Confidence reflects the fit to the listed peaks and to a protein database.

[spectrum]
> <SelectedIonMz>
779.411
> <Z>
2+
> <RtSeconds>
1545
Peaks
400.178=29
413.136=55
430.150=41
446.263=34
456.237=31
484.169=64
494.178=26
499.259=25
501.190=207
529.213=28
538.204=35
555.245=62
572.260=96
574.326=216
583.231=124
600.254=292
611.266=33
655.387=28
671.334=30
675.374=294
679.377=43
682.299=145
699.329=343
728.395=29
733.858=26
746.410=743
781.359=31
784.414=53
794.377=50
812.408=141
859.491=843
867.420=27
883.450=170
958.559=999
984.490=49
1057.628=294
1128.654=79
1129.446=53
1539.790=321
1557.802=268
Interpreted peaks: 446.263 = y(4), 574.326 = y(6), 675.374 = y(7), 746.410 = y(8), 859.491 = y(9), 958.559 = y(10), 1057.628 = y(11), 1128.654 = y(12), 679.377 = y(14)²⁺, 430.150 = b(4), 501.190 = b(5), 600.254 = b(6), 699.329 = b(7), 812.408 = b(8), 883.450 = b(9), 984.490 = b(10), 728.395 = y(8)-H2O, 484.169 = b(5)-NH3, 583.231 = b(6)-NH3, 682.299 = b(7)-NH3, 572.260 = a(6), 671.334 = a(7), 784.414 = a(8), 1557.802 = precursor, 400.178 = NDAV internal
Rank 1: AENDAVVIATGATVAR (prob. 99%)
PTMs: none
Elemental formula: C65H112N20O24
Intensity explained: 87%
Bond coverage: 9 of 15
Protein: Glutamate synthase [NADH] (PDIGIT_LOCUS4190, A0A9W4UBD5)
Protein positions: 1854-1869
Protein's organism: Periconia digitata
Order not shown by the fragments: A1-E2, N3-D4, G11-A12, T13-R16

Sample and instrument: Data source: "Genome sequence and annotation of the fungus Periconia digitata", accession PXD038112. Taxonomy: Periconia digitata. Recorded for this sample: strain: Y3 (CNCM I-4278); material: mycelium. Proteolysis: trypsin. Acquisition instrument: timsTOF Pro.